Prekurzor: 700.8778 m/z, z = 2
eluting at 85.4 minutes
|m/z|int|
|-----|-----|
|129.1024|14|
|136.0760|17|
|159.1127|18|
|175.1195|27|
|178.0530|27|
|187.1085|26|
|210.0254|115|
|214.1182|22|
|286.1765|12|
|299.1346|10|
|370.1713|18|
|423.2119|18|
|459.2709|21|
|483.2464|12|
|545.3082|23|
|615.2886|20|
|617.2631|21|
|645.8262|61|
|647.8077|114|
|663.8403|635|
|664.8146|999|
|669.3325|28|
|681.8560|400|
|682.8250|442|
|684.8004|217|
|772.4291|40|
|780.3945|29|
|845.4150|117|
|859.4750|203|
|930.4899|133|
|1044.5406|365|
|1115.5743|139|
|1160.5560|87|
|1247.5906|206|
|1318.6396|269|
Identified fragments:
159.1127 a2
175.1195 y1
187.1085 b2
214.1182 int. AAA
286.1765 b3
459.2709 y5
772.4291 y8
859.4750 y9
930.4899 y10
1044.5406 y11
1115.5743 y12
Call: SVVANASAELAAAAR
Match confidence: secure
Calculated monoisotopic mass: 1399.7419 Da | Protein match: C3H1-type domain-containing protein (CHLRE_03g145407v5, A0A2K3DVB8) | Order not fixed by the main ion series: S1-V2, A8-L10

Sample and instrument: organism=Chlamydomonas reinhardtii. Sample details: material: isolated lipid droplets; treatment: nitrogen starvation; genotype: abhd1-1 knockout. enzyme=trypsin. The data come from Q Exactive HF.